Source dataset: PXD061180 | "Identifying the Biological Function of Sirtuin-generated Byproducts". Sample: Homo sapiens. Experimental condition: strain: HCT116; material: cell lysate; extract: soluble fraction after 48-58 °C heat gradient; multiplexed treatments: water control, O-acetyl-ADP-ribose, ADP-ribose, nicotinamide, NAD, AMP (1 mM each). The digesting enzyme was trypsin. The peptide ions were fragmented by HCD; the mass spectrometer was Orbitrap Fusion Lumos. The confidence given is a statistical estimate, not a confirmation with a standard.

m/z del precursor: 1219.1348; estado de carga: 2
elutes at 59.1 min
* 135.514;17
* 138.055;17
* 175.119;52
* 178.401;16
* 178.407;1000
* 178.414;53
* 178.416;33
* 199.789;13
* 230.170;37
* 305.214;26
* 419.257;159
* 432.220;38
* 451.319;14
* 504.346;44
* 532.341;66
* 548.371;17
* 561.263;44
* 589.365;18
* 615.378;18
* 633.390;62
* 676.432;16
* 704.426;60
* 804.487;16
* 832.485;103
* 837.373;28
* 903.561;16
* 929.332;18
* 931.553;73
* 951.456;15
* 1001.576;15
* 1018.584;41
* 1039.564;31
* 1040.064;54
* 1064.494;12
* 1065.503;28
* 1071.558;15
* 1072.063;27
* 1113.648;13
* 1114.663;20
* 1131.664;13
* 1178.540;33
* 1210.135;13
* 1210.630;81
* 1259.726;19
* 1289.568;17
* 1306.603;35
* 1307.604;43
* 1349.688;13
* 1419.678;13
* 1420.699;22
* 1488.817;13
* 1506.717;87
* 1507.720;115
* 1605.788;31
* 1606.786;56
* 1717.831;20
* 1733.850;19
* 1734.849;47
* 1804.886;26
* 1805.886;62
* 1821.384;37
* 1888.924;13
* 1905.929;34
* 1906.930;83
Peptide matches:
1. [TMTpro]-NITAQVSIQNNLFEEQER (almost certain, 99%)
Chemical formula: C98[13C]7H170N28[15N]2O36; Monoisotopic mass: 2436.2570 Da; Mass error: -0.8 ppm; Share of listed intensity explained: 46%; Bond coverage: 14 of 17; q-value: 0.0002; Protein's organism: Homo sapiens; Order not shown by the fragments: N11-L12, F13-E14, Q16-E17
Fragment ions: 175.119 -> y1 +R; 432.220 -> y3 +QE; 561.263 -> y4 +E; 837.373 -> y6 +FE; 1064.494 -> y8 +NL; 1178.540 -> y9 +N; 1306.603 -> y10 +Q; 1419.678 -> y11 +I; 1506.717 -> y12 +S; 1605.788 -> y13 +V; 1733.850 -> y14 +Q; 1804.886 -> y15 +A; 1905.929 -> y16 +T; 419.257 -> b1 +[TMTpro]-N; 532.341 -> b2 +I; 633.390 -> b3 +T; 704.426 -> b4 +A; 832.485 -> b5 +Q; 931.553 -> b6 +V; 1018.584 -> b7 +S; 1131.664 -> b8 +I; 1259.726 -> b9 +Q; 1289.568 -> y10-NH3; 615.378 -> b3-H2O; 1113.648 -> b8-H2O; 504.346 -> a2; 676.432 -> a4; 804.487 -> a5; 903.561 -> a6; 1210.135 -> p-H2O 2+; 1210.630 -> p-NH3 2+; 305.214 -> whole tag; 1307.604 -> y10 iso1; 1507.720 -> y12 iso1; 1606.786 -> y13 iso1